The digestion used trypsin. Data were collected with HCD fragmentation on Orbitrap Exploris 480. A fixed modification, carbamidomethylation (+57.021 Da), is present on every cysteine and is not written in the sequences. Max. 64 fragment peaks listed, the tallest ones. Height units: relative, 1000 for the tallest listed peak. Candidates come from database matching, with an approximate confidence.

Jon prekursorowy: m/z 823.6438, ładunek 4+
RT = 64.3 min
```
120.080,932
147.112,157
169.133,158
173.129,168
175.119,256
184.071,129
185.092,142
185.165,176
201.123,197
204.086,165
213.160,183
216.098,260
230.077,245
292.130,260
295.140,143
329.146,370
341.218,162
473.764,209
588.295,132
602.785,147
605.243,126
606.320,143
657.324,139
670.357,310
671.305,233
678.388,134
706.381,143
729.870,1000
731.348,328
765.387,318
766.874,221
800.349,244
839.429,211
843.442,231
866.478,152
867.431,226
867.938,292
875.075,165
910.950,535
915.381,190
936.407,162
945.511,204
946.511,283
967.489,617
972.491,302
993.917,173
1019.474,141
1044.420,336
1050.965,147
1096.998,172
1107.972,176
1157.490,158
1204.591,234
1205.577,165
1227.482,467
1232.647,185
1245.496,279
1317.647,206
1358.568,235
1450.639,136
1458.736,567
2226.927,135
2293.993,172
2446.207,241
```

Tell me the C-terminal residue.
R = arginine.

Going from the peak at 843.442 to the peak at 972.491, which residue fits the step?
With a residue mass of 129.043, glutamate (E) matches the gap of 129.049.

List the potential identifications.
RQQEEEN(deam)EGGSILSGFAPEFLEHAFVVDR
Estimated confidence: 0.99

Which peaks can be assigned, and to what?
120.08 → Imm-F
173.13 → internal SI-CO
175.12 → y1
201.12 → internal SI
292.13 → internal SGF
671.31 → b5
706.38 → y6
729.87 → y12²⁺
765.39 → y13²⁺
800.35 → b6
843.44 → y7
867.43 → y15²⁺
867.94 → y15²⁺+i
910.95 → y16²⁺
915.38 → b7
967.49 → y17²⁺
972.49 → y8
1044.42 → b8
1227.48 → b11-H2O
1232.65 → y10
1245.50 → b11
1358.57 → b12
1458.74 → y12

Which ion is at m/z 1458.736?
Peak at m/z 1458.736, assigned y12: the last 12 residues (PEFLEHAFVVDR), charge 1+.

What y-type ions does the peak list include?
y1, y6, y7, y8, y10, y12, y13, y15, y16 and y17.

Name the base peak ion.
The peak at m/z 729.870 is the ion y12²⁺, which here means the last 12 residues (PEFLEHAFVVDR), charge 2+.

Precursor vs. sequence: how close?
The computed m/z is 823.6443; the error is therefore -0.6 ppm.